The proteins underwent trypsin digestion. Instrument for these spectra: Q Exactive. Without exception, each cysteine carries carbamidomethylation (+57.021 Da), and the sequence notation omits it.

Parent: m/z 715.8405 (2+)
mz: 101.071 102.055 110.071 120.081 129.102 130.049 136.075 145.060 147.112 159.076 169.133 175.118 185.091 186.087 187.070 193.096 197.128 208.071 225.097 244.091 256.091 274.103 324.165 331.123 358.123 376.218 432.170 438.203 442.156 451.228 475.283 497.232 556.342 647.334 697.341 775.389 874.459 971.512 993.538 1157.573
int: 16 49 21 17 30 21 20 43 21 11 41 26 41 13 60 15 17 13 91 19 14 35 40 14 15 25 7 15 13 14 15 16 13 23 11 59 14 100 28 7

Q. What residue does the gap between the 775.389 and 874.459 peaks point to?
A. The residue mass of valine (V) is 99.068, which matches the gap of 99.070.

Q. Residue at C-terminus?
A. Lysine, symbol K.

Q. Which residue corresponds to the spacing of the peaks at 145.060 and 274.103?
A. That is a gap of 129.043, so it matches glutamate (E) (residue mass 129.043).

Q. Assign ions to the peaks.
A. y1 +K = 147.11; y3 +TQ = 376.22; y4 +V = 475.28; y6 +GD = 647.33; y8 +GA = 775.39; y9 +V = 874.46; y10 +P = 971.51; y12 +GE = 1157.57; b2 +SG = 145.06; b3 +E = 274.10; b4 +G = 331.12; y1-H2O = 129.10; b3-H2O = 256.09; b5-H2O = 442.16; int GAG = 186.09; int GEG = 244.09; int PVGAGD = 497.23; imm Q = 101.07; imm E = 102.06

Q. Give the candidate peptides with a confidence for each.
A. SGEGEPVGAGDVTQK (99%)

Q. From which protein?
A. Single-stranded DNA-binding protein, mitochondrial (ssbp1, B8A5I7), residues 66 to 80.

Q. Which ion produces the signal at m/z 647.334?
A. The peak at m/z 647.334 is y6: the last 6 residues (GDVTQK), charge 1+.

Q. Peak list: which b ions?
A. b2, b3 and b4.